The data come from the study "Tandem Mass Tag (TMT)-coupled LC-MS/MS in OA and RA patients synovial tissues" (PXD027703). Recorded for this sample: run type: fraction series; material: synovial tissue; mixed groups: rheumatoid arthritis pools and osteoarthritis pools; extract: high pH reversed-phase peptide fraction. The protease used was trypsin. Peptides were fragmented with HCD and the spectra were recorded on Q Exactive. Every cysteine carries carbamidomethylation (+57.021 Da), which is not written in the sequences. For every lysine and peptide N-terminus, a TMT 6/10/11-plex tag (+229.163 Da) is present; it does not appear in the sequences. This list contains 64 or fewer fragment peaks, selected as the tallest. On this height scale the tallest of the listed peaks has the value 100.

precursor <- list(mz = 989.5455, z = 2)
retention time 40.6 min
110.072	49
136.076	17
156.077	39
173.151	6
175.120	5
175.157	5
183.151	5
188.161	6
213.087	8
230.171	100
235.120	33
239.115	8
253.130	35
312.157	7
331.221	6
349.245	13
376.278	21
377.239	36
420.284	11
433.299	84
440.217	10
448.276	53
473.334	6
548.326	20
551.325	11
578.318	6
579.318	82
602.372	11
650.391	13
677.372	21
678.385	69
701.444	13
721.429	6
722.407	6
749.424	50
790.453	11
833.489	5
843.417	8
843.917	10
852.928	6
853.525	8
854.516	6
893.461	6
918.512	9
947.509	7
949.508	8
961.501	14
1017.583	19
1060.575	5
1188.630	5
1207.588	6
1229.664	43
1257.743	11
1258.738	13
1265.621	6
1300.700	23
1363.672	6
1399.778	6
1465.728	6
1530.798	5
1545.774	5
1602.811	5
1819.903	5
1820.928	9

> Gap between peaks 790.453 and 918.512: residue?
A residue mass of 128.059, that of glutamine (Q), matches the observed gap of 128.059.

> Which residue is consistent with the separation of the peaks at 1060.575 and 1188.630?
A difference of 128.055 is observed; it matches glutamine (Q), residue mass 128.059.

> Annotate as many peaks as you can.
376.28 = y1 +K | 433.30 = y2 +G | 548.33 = y3 +D | 677.37 = y4 +E | 790.45 = y5 +I | 918.51 = y6 +Q | 1017.58 = y7 +V | 1229.66 = y9 +PD | 1300.70 = y10 +A | 1399.78 = y11 +V | 1530.80 = y12 +M | 377.24 = b1 +F | 448.28 = b2 +A | 579.32 = b3 +M | 678.39 = b4 +V | 749.42 = b5 +A | 961.50 = b7 +PD | 1060.58 = b8 +V | 1188.63 = b9 +Q | 1545.77 = b12 +IED | 1602.81 = b13 +G | 349.25 = a1 | 420.28 = a2 | 551.33 = a3 | 650.39 = a4 | 721.43 = a5 | 213.09 = PD internal | 312.16 = PDV internal | 440.22 = PDVQ internal | 230.17 = tag ion

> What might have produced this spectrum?
FAMVAPDVQIEDGK (confidence 0.99)

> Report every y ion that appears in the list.
y1, y2, y3, y4, y5, y6, y7, y9, y10, y11 and y12.